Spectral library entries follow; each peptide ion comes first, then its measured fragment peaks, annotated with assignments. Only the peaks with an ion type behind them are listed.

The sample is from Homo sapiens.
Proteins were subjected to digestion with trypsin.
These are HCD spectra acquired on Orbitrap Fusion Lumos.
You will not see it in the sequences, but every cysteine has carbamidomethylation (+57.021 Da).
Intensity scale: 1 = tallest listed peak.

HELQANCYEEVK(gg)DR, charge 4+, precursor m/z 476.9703
175.119	0.46 "y1"
186.087	0.14 "internal-AN"
239.113	0.17 "a2"
249.097	0.18 "b2-18"
254.628	0.14 "b4^2+"
265.118	0.18 "internal-YE-28"
267.109	0.96 "b2"
275.081	0.13 "internal-NC"
290.146	0.67 "y2"
293.114	0.19 "internal-YE"
296.107	0.34 "internal-CY-28"
316.179	0.13 "y4^2+"
324.102	0.13 "internal-CY"
362.183	0.58 "b3-18"
380.194	0.66 "b3"
490.239	0.12 "b4-18"
508.253	0.77 "b4"
532.284	0.94 "y3"
562.266	0.13 "b5-17"
579.290	0.27 "b5"
606.770	0.12 "y8^2+"
631.353	0.59 "y4"
693.326	0.16 "b6"
742.382	0.13 "y5-18"
760.397	0.68 "y5"
871.430	0.16 "y6-18"
889.438	1.00 "y6"
1052.502	0.54 "y7"
Probability: 99%

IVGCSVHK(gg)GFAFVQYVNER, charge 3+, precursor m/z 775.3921
175.119	0.11 "y1"
185.164	0.72 "a2"
213.159	0.25 "b2"
380.207	0.09 "internal-HK(gg)"
395.696	0.12 "y6-18^2+"
418.205	0.13 "y3"
517.271	0.19 "y4"
680.334	0.51 "y5"
709.359	0.11 "b12^2+"
791.369	0.13 "y6-17"
808.395	0.95 "y6"
854.931	0.21 "y13^2+"
855.436	0.27 "y13^2+ M+1"
907.464	0.45 "y7"
1028.004	0.10 "y16^2+"
1047.995	0.11 "y17-17^2+"
1054.537	0.38 "y8"
1056.510	1.00 "y17^2+"
1106.045	0.16 "y18^2+"
1106.546	0.38 "y18^2+ M+1"
1125.567	0.30 "y9"
1329.652	0.33 "y11"
1417.705	0.11 "b12"
Probability: 99%

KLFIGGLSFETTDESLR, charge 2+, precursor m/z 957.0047
175.119	0.04 "y1"
214.191	0.04 "a2"
233.166	0.07 "internal-LF-28"
242.185	0.07 "b2"
261.160	0.08 "internal-LF"
371.244	0.10 "b3-18"
375.238	0.04 "y3"
389.255	0.13 "b3"
474.347	0.11 "a4"
502.339	0.11 "b4"
504.280	0.22 "y4"
559.361	0.05 "b5"
616.378	0.05 "b6"
701.468	0.05 "a7"
720.349	0.05 "y6"
729.464	0.13 "b7"
816.497	0.07 "b8"
821.399	0.10 "y7"
827.911	0.04 "y15-17^2+"
947.997	0.09 "precursor-18^2+"
948.497	0.12 "precursor-17^2+"
950.453	0.12 "y8"
1097.515	0.17 "y9"
1184.543	0.46 "y10"
1297.622	0.12 "y11"
1354.651	0.27 "y12"
1409.731	0.07 "b13"
1411.669	1.00 "y13"
1524.753	0.36 "y14"
1671.822	0.25 "y15"
1672.821	0.31 "y15 M+1"
1784.904	0.09 "y16"
Probability: 99%